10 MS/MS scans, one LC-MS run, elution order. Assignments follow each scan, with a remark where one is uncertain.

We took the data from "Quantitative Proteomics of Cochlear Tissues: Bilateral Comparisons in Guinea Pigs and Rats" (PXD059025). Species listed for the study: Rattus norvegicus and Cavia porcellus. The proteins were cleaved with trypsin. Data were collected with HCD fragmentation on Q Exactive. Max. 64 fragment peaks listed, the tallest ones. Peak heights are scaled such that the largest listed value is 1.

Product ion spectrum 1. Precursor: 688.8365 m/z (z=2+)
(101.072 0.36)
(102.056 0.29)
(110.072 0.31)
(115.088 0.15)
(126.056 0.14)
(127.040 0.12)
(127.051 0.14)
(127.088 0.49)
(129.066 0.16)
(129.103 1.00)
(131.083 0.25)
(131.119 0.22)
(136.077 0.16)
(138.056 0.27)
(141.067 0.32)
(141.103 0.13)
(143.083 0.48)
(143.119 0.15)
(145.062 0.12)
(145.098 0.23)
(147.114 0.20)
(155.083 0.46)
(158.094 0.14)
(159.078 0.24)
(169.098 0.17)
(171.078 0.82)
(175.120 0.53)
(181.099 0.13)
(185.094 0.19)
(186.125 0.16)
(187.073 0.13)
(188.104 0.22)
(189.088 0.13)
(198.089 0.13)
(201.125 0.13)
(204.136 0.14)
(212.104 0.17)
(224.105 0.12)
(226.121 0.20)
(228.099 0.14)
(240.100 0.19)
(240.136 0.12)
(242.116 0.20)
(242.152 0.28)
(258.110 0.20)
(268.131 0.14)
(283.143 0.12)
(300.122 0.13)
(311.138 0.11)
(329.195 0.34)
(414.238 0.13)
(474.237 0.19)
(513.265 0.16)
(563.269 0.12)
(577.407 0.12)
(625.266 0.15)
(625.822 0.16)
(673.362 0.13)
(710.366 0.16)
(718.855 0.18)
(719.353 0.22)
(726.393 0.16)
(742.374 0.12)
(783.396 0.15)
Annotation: y1 +K at 147.114 | y2 +G at 204.136 | y5 +EET at 563.269 | y7 +GV at 719.353 | b2 +IQ at 242.152 | y1-18 at 129.103 | y2-18 at 186.125 | imm(Q) at 101.072 | imm(E) at 102.056
Best match: IQEEGTGVEETGK
Confidence: 0.90
Calculated mass: 1375.6467 Da
Mass error: +8.5 ppm
Bonds covered: 5 of 12
Neutral mass: 1375.658 Da

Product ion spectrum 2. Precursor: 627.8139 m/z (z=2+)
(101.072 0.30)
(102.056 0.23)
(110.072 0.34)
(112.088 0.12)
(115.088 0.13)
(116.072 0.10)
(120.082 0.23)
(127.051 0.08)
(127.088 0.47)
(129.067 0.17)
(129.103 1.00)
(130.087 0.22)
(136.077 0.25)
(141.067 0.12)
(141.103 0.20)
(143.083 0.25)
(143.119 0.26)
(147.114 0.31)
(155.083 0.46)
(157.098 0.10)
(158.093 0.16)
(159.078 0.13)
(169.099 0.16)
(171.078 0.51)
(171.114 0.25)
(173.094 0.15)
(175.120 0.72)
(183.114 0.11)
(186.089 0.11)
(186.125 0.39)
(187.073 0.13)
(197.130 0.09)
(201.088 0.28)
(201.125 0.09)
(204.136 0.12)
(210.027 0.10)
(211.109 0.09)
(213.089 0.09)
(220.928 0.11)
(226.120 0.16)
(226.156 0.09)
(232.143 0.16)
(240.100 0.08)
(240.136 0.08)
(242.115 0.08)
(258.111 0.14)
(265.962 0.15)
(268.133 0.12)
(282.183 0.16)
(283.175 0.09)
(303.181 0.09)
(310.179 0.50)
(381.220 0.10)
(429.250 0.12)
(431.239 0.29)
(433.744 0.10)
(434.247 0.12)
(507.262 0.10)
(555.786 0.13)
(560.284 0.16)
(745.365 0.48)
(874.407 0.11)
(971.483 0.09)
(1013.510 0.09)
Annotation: y1 +R at 175.120 | y2 +Q at 303.181 | y4 +GA at 431.239 | y5 +E at 560.284 | y7 +GQ at 745.365 | y8 +E at 874.407 | b2 +[Gln->pyro-Glu]-QV at 211.109 | b3 +V at 310.179 | b4 +A at 381.220 | y1-17 at 158.093 | a2 at 183.114 | a3 at 282.183 | internal AEG-18 at 240.100 | internal AEG at 258.111 | imm(Q) at 101.072 | imm(E) at 102.056 | imm(R-17) at 112.088
Best match: [Gln->pyro-Glu]-QVVAEGQEGAQR
Confidence: 0.99
Calculated mass: 1253.6000 Da
Mass error: +10.5 ppm
Bonds covered: 8 of 11
Neutral mass: 1253.613 Da

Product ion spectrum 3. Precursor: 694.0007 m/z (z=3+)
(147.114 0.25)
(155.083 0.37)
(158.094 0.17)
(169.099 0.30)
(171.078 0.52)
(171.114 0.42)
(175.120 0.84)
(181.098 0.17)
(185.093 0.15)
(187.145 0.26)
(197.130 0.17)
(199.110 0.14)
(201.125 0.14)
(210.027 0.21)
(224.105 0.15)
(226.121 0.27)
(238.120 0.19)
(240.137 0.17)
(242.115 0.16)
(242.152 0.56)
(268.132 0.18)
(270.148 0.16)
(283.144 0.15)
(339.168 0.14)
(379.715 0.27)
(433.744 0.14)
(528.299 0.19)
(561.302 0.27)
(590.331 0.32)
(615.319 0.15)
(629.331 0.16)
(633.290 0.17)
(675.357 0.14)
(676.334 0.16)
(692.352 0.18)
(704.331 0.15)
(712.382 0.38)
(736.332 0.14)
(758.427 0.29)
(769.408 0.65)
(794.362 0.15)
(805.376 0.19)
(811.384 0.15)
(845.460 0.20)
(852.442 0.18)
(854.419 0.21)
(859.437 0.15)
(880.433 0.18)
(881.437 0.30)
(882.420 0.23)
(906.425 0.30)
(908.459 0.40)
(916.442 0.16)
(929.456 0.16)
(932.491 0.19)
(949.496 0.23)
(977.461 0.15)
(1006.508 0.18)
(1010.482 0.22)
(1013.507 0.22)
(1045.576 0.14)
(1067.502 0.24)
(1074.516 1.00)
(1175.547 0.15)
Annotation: y1 +R at 175.120 | y8 at 1067.502 | y14^2 at 854.419 | b8 at 916.442 | b9 +P at 1013.507 | y1-17 at 158.094
Best match: QEDIKTSNPFHHDQLDR
Confidence: 0.45
Competing matches: LSDPC[Carbamidomethyl]SSRWDERSLSQR isolated at M+1, 0.05
Neutral mass: 2078.980 Da

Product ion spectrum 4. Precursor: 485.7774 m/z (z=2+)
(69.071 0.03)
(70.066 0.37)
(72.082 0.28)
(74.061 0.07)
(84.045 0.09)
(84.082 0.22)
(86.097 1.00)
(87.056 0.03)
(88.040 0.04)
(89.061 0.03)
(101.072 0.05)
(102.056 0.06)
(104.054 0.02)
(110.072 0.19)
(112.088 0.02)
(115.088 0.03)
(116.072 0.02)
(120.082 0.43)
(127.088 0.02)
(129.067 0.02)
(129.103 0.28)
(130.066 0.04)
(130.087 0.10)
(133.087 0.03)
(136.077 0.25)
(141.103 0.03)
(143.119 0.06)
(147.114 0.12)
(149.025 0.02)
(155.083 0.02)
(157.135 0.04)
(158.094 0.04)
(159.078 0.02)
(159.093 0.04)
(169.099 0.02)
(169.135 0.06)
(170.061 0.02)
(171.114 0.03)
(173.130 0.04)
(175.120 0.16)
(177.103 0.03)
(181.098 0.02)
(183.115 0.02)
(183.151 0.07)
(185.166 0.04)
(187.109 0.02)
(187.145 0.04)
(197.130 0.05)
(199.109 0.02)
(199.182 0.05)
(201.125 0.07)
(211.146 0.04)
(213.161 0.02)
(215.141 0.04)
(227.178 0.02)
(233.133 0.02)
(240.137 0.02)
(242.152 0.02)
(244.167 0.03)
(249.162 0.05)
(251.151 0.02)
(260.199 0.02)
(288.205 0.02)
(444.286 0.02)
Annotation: y1 +R at 175.120 | y1-17 at 158.094 | a2 at 249.162 | imm(T) at 74.061 | imm(L/I) at 86.097 | imm(R-17) at 112.088 | imm(F) at 120.082 | imm(Y) at 136.077
Best match: YLTFLSAR
Confidence: 0.35
Neutral mass: 969.540 Da

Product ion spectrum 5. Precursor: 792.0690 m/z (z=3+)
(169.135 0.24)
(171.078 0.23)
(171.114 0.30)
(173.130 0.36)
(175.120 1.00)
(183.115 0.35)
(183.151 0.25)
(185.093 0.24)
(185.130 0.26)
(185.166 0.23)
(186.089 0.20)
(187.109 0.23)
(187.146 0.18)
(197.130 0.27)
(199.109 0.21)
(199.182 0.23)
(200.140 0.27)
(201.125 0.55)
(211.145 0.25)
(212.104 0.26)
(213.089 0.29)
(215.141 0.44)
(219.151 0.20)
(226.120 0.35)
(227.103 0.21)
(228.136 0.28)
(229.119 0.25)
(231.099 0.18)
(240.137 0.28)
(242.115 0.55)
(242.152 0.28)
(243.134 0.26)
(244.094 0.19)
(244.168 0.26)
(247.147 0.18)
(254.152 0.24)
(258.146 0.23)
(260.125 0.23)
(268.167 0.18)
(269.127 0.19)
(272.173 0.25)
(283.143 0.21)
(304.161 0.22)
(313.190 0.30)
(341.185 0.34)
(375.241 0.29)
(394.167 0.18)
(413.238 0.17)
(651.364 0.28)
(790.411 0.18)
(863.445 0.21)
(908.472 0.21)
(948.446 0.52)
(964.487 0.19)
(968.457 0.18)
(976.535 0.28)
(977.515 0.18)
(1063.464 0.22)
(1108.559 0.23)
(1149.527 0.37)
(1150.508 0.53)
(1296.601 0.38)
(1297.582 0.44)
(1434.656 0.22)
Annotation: y1 +R at 175.120 | y3 +LS at 375.241 | y9 at 948.446 | y11 +SN at 1149.527 | y12 +F at 1296.601 | y21^2 at 1108.559 | b3 +TGT at 260.125 | b3-18 at 242.115 | b4-18 at 341.185 | internal GTV-18 at 240.137 | internal GTV at 258.146
Best match: TGTVVALEVAHFSNGGNTEDLSR
Confidence: 0.90
Calculated mass: 2373.1561 Da
Mass error: +12.2 ppm
Bonds covered: 7 of 22
Neutral mass: 2373.185 Da

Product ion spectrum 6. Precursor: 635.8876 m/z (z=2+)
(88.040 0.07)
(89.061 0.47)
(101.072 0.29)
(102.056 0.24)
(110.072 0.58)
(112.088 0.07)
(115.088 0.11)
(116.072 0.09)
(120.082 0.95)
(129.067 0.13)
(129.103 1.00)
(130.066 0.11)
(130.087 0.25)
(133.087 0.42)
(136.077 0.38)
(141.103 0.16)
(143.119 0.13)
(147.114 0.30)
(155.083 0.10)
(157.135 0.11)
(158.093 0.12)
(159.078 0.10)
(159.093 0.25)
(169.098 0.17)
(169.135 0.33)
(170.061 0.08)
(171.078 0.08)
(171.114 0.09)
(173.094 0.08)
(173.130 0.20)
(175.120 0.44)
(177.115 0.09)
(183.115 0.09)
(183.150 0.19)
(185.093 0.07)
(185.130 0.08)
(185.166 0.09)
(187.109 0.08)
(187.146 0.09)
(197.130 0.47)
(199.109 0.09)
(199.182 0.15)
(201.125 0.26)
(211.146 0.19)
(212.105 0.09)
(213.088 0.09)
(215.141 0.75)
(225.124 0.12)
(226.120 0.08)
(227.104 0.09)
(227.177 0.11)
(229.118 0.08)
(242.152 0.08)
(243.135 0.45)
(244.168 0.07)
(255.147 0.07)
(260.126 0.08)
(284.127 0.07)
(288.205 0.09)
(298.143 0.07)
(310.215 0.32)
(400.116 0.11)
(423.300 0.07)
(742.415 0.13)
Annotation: y1 +K at 147.114 | y2 +P at 244.168 | b2 +SV at 187.109 | y1-18 at 129.103 | y1-17 at 130.087 | b2-18 at 169.098 | imm(E) at 102.056 | imm(R-17) at 112.088
Best match: SVVSLKRGAEPK
Confidence: 0.90
Calculated mass: 1269.7405 Da
Mass error: +15.9 ppm
Bonds covered: 3 of 11
Neutral mass: 1269.761 Da

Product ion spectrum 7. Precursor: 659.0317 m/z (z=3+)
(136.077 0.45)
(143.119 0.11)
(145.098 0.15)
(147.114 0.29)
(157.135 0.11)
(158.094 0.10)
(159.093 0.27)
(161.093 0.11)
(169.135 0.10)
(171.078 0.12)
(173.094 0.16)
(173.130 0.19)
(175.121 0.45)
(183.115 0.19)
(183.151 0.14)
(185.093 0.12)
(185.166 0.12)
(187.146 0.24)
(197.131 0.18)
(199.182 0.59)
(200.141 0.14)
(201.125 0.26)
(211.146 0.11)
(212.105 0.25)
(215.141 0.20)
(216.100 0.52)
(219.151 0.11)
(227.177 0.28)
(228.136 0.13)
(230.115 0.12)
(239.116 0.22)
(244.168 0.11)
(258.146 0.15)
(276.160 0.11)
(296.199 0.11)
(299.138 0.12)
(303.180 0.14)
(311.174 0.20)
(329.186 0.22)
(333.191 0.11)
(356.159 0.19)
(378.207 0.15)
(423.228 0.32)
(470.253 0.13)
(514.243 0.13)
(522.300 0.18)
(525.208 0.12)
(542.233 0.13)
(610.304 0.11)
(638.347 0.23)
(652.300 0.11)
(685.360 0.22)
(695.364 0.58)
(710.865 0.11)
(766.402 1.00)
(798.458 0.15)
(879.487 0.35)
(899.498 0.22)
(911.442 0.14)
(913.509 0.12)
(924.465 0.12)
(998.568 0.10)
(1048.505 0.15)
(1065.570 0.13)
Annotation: y1 +R at 175.121 | y3 +TG at 333.191 | y4 +H at 470.253 | y6 +PA at 638.347 | y7 +G at 695.364 | y8 +A at 766.402 | y9 +I at 879.487 | y10 +W at 1065.570 | y14^2 at 710.865 | b2 +LL at 227.177 | y1-17 at 158.094 | y12-17^2 at 610.304 | b3-18 at 296.199 | a2 at 199.182 | internal LSQ-18 at 311.174 | internal LSQ at 329.186 | internal PSGN at 356.159 | imm(W) at 159.093
Best match: LLSQLPSGNWIAGPAHTGR
Confidence: 0.99
Calculated mass: 1974.0435 Da
Mass error: +15.0 ppm
Bonds covered: 10 of 18
Neutral mass: 1974.073 Da
Another precursor seems to contribute: TSQVTLYVFEK (2+), giving y1 at 147.114 | y2 at 276.160 | y3 at 423.228 | y4 at 522.300 | y5 at 685.360 | y7 at 899.498 | y8 at 998.568

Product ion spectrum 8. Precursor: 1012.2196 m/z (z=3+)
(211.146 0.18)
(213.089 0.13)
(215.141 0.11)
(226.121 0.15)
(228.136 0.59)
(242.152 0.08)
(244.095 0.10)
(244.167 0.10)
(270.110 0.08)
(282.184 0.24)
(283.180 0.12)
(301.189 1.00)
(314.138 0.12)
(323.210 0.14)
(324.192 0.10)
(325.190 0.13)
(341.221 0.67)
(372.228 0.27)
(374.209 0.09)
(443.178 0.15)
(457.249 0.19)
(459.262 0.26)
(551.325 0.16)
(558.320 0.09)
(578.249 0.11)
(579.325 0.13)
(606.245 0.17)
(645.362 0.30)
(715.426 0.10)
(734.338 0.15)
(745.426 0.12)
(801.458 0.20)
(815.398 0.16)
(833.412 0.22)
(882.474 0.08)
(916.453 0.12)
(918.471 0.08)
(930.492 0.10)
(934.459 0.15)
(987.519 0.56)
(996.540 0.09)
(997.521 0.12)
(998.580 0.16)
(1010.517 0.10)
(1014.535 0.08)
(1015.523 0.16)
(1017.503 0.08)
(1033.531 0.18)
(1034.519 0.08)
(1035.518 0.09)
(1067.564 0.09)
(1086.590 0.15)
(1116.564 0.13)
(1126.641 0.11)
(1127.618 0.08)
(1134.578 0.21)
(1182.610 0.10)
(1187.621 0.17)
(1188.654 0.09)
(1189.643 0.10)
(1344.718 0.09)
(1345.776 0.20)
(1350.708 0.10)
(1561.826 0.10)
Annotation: y3 +PGK at 301.189 | y4 +A at 372.228 | y5 +S at 459.262 | y6 +V at 558.320 | y7 +S at 645.362 | y9 +GV at 801.458 | y10 +E at 930.492 | y11 +G at 987.519 | y12 +V at 1086.590 | y13 +T at 1187.621 | y14 +Y at 1350.708 | b2 +NL at 228.136 | b3 +L at 341.221 | y3-18 at 283.180 | b3-18 at 323.210 | b3-17 at 324.192 | internal LP at 211.146 | internal PD at 213.089 | internal APG at 226.121 | internal GEG at 244.095 | internal PDT at 314.138 | internal PIY at 374.209 | internal PDTE at 443.178 | internal PDTEY at 606.245 | internal PDTEYK at 734.338
Best match: NLLPDTEYKVTVTPIYTVGEGVSVSAPGK
Confidence: 0.90
Calculated mass: 3033.5910 Da
Mass error: +15.1 ppm
Bonds covered: 13 of 28
Neutral mass: 3033.637 Da

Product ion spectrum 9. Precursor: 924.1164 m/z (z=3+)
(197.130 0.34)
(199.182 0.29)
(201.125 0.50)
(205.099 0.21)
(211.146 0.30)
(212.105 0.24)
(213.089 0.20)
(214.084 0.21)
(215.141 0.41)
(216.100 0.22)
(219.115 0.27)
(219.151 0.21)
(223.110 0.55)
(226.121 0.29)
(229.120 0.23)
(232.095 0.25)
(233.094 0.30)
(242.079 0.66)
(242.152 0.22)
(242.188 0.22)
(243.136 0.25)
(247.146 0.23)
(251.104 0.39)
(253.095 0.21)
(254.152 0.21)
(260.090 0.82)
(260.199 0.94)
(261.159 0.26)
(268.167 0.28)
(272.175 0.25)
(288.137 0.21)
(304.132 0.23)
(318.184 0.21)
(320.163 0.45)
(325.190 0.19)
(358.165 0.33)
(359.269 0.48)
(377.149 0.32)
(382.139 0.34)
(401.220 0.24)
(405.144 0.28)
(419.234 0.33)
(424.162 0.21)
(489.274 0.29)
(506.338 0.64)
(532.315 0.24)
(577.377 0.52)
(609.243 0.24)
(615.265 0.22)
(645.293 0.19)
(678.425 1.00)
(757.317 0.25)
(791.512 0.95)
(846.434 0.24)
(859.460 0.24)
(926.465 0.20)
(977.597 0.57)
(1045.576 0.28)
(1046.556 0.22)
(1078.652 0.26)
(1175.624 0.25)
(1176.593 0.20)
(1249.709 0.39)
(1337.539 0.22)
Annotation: y2 +LK at 260.199 | y3 +V at 359.269 | y4 +F at 506.338 | y5 +A at 577.377 | y6 +T at 678.425 | y7 +L at 791.512 | y8 +W at 977.597 | y9 +T at 1078.652 | y11 +GN at 1249.709 | b3 +DGS at 260.090 | y2-18 at 242.188 | b3-18 at 242.079 | b4-18 at 405.144 | a3 at 232.095 | internal AFV at 318.184 | internal TAF at 320.163 | internal TWL at 401.220 | internal TAFV at 419.234 | internal GDHN at 424.162
Best match: DGSYSAFGDHNGQGQGNTWLTAFVLK
Confidence: 0.90
Calculated mass: 2769.2783 Da
Mass error: +17.7 ppm
Bonds covered: 10 of 25
Neutral mass: 2769.327 Da

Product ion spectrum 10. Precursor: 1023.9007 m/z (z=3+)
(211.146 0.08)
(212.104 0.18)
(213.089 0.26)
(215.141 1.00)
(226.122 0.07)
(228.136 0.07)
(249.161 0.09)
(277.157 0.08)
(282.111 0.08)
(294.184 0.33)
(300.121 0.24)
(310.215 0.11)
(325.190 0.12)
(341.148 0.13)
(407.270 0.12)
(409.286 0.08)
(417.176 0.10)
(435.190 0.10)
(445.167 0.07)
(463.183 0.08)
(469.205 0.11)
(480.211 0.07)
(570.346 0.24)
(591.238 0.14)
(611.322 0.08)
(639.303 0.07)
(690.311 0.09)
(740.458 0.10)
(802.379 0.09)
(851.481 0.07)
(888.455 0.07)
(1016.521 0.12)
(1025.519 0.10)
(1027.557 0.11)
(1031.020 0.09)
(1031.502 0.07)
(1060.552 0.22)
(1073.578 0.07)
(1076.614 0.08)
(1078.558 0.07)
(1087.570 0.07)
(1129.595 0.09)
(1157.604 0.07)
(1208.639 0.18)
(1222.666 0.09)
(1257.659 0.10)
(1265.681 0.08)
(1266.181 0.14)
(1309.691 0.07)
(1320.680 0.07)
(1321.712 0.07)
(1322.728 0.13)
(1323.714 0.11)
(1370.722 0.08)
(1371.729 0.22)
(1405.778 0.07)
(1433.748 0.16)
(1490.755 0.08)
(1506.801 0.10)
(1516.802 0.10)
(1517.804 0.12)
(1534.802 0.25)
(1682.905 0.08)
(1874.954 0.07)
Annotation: y2 +FK at 294.184 | y3 +I at 407.270 | y10 at 1208.639 | y11 +T at 1309.691 | y14 +PYL at 1682.905 | y18^2 at 1076.614 | y21^2 +SYQ at 1265.681 | y23^2 +PD at 1371.729 | b2 +TL at 215.141 | y2-17 at 277.157 | y7-17 at 851.481 | b3-18 at 310.215 | b12-17 at 1370.722 | b23-17^2 at 1323.714 | internal PDS-18 at 282.111 | internal PDS at 300.121 | internal PNE at 341.148 | internal PDSY at 463.183 | internal PNEQ at 469.205 | internal PDSYQV at 690.311 | y21^2 iso1 at 1266.181
Best match: TLIPDSYQVTLRPYLTPNEQGLYIFK
Confidence: 0.90
Calculated mass: 3068.6223 Da
Mass error: +18.9 ppm
Bonds covered: 9 of 25
Neutral mass: 3068.680 Da